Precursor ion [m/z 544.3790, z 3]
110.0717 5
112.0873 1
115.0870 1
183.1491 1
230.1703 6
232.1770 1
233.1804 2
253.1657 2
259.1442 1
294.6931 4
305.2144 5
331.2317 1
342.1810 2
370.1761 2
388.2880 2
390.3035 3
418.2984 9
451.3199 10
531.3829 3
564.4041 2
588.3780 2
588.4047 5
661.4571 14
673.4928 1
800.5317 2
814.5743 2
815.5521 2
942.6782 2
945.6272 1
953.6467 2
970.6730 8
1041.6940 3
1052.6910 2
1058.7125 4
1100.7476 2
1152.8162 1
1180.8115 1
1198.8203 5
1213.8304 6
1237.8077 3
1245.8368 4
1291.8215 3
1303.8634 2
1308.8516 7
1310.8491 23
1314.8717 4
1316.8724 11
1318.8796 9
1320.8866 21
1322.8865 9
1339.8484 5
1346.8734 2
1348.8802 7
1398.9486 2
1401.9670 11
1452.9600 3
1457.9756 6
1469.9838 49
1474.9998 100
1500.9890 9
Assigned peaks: y1 (451.3199), y2 (564.4041), y3 (661.4571), y3^2+ (331.2317), y7 (1100.7476), y8 (1213.8304), b1 (418.2984), b2 (531.3829), b3 (588.4047), b5 (814.5743), b6 (970.6730), b8 (1180.8115), y4-NH3 (800.5317), b6-NH3 (953.6467), a1 (390.3035), a6 (942.6782), a8 (1152.8162), imm. R-NH3 (112.0873), tag ion (305.2144)
Candidates:
- (+304.21)-IIGLLRPLK(+304.21) (99%)
Molecular formula: C65[13C]14H141N15[15N]4O16
Calculated mass: 1630.1155 Da
Cleavages seen: 7 of 8
Protein: Titin (TTN, A0A9F5I8Y1)
Taxon: Python bivittatus
Measured neutral mass: 1630.115 Da

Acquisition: Sample organism: Python bivittatus. Recorded for this sample: material: heart ventricle tissue; mixed: pooled feeding timepoints (TMT multiplex). The digesting enzyme was trypsin. The mass spectrometer used for acquisition was Q Exactive HF-X. The software merged each recognised isotope cluster into one peak at charge 1.